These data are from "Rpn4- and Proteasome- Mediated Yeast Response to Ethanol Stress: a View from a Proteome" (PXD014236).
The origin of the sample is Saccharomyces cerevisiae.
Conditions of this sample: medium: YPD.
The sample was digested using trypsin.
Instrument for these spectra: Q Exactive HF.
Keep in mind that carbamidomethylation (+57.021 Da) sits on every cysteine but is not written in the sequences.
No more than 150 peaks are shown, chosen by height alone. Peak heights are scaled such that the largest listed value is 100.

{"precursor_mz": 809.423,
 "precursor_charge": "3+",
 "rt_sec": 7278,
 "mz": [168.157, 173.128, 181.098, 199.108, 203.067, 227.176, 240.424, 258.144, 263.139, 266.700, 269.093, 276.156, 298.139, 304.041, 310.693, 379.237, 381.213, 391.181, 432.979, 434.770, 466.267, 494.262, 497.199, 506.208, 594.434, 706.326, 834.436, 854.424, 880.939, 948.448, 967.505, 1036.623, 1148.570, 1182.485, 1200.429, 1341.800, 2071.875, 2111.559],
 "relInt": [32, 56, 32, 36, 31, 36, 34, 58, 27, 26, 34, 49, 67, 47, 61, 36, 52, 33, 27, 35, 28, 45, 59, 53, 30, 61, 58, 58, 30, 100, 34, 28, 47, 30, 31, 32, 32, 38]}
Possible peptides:
- INDPEATLLPTLSLLESLDDEK (0.90)
Monoisotopic mass: 2425.2476 Da
Bonds covered: 8 of 21
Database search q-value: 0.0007
Protein match: Protein SSD1 (SSD1, P24276)
Location: 845-866
Species: Saccharomyces cerevisiae
Measured neutral mass: 2425.247 Da
Residues whose order the peaks leave open: I1-L8, P10-L12, S13-L14, L15-E16, S17-L18, E21-K22
Fragment assignments:
y2-H2O: 258.144
y2: 276.156
internal-PEA: 298.139
y3: 391.181
y4: 506.208
y6: 706.326
b8: 854.424
y8: 948.448
b9: 967.505
y10: 1148.570